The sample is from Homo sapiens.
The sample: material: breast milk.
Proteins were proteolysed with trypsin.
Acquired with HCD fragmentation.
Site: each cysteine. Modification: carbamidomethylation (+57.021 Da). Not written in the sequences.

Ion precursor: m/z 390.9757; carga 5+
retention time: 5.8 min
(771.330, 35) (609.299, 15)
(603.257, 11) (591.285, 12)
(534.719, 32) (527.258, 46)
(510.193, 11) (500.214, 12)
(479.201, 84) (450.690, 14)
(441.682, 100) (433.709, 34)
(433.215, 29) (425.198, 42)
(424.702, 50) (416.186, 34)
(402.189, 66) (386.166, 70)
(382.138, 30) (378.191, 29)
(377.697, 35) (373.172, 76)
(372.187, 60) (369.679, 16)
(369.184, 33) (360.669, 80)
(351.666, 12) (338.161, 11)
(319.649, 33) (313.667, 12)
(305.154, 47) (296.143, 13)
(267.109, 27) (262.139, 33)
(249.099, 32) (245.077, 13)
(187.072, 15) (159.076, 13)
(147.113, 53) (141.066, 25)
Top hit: VKHEDQQQ(deam)GEDEHQDK - 55%; VKHEDQQ(deam)QGEDEHQDK - 30%; VKHEDQ(deam)QQGEDEHQDK - 10%
The fragments leave the site open.
Source protein: Beta-casein (CSN2, P05814) | Observed mass: 1949.842 Da
Ion assignments (top candidate):
147.113 → y1
159.076 → internal Q(deam)G-CO
187.072 → internal Q(deam)G
245.077 → internal ED
249.099 → internal HE-H2O
262.139 → y2
267.109 → internal HE
305.154 → b5^2
319.649 → y5-H2O^2
360.669 → b6-NH3^2
369.184 → b6^2
372.187 → y3-H2O
373.172 → y3-NH3
382.138 → internal HED
386.166 → y6^2
424.702 → b7-NH3^2
433.215 → b7^2
441.682 → y7-H2O^2
450.690 → y7^2
479.201 → y8^2
510.193 → internal HEDQ
527.258 → y4
534.719 → y9-H2O^2
591.285 → b5-H2O
609.299 → b5
771.330 → y6